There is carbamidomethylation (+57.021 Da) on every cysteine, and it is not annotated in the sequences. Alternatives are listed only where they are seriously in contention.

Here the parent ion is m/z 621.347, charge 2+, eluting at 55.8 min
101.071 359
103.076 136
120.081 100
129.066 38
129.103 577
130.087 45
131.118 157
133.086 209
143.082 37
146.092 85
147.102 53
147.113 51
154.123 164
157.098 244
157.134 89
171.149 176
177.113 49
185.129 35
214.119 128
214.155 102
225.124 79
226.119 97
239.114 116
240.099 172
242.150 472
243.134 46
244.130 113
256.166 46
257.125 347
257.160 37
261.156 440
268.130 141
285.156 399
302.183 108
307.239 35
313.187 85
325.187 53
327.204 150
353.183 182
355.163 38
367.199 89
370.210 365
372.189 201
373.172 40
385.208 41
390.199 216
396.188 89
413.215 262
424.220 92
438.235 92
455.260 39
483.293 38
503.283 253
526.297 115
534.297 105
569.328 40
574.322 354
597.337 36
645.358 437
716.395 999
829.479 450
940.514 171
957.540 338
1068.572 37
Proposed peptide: (+43.01)-LQQIAAALENK
Confidence: highly likely, 85%
Close rivals: anything else - less likely, 15%
Modified residues: carbamylation on the N-terminus
Calculated mass: 1240.6776 Da
Cleavages seen: 10 of 10
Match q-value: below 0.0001
Measured neutral mass: 1240.679 Da
Ions assigned: 716.395 (y7) | 129.103 (a1) | 242.150 (int. QI) | 829.479 (y8) | 261.156 (y2) | 645.358 (y6) | 285.156 (b2) | 370.210 (int. QQI) | 101.071 (imm Q) | 574.322 (y5) | 257.125 (int. QQ) | 957.540 (y9) | 413.215 (b3) | 503.283 (y4) | 157.098 (b1) | 390.199 (y3) | 372.189 (y3-H2O) | 940.514 (y9-NH3) | 327.204 (int. IAAA) | 268.130 (b2-NH3) | 214.119 (int. AAA) | 526.297 (b4) | 244.130 (y2-NH3) | 534.297 (y10-H2O^2+) | 214.155 (int. QI-CO) | 157.134 (int. IA-CO) | 396.188 (b3-NH3) | 313.187 (int. QIA) | 225.124 (int. LE-H2O) | 147.113 (y1) | 243.134 (int. LE) | 256.166 (int. IAA) | 130.087 (y1-NH3) | 385.208 (int. AALE) | 373.172 (y3-NH3) | 143.082 (int. AA) | 1068.572 (y10-NH3) | 257.160 (a2) | 597.337 (b5) | 185.129 (int. IA)

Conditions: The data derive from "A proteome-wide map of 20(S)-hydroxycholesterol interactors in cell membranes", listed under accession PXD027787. Organism: Mus musculus. A biotinylated, photoreactive chemoproteomics probe mimicking the osteogenic oxysterol 20(S)-hydroxycholesterol was used to map its protein interactors in membranes of living mouse fibroblasts. Probe pulldowns with competition by 20(S)-hydroxycholesterol and related sterols were quantified by TMT multiplexing or label-free analysis. Experimental condition: strain: NIH3T3; material: cell lysate; extract: biotinylated 20(S)-hydroxycholesterol probe pulldown. Cleaved with trypsin. These are HCD spectra.